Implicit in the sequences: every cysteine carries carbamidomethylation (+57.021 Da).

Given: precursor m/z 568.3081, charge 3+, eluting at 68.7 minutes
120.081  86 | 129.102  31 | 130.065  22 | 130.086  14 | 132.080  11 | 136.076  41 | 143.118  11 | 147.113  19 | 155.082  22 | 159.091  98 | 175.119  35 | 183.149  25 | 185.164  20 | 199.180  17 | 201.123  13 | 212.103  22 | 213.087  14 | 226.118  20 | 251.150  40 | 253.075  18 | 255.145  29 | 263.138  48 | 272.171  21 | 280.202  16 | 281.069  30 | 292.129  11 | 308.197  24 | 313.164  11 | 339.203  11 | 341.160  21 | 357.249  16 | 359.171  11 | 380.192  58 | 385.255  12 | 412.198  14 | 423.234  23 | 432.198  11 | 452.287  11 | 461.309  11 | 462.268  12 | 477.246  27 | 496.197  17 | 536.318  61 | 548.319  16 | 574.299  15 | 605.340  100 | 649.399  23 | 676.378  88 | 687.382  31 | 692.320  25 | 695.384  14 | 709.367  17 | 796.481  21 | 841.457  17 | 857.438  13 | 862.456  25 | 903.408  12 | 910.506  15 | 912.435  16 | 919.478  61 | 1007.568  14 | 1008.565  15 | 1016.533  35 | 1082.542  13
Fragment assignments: y1 (175.119) | y2 (272.171) | y3 (385.255) | y4 (548.319) | y5 (605.340) | y6 (676.378) | y7 (862.456) | y8 (919.478) | y9 (1016.533) | b2 (251.150) | b3 (380.192) | b4 (477.246) | b5 (574.299) | b6 (687.382) | b8 (841.457) | y2-NH3 (255.145) | PG internal (155.082) | AGY internal (292.129) | PPI internal (308.197) | PGW internal (341.160) | PGWA internal (412.198) | PPIPG internal (462.268) | Imm-Y (136.076) | Imm-W (159.091)
Possible identities: {"LHEPPIPGWAGYLPR": "99%"}
Modifications: none
Mass error: +2.0 ppm
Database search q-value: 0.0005
Neutral mass: 1701.902 Da
Order not shown by the fragments: L1-H2

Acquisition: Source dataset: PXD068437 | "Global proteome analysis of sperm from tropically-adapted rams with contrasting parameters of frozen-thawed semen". Source organism: Ovis aries. Washed sperm lysed in urea buffer, acetone-precipitated, reduced with DTT, alkylated with iodoacetamide, trypsin digested, C18 desalted; nano-UHPLC C18 with 170 min gradient, Q Exactive Plus, positive-mode DDA top-20 HCD, technical duplicates. Recorded for this sample: strain: hair sheep. Proteolytic enzyme: trypsin. For these measurements the instrument was Q Exactive Plus.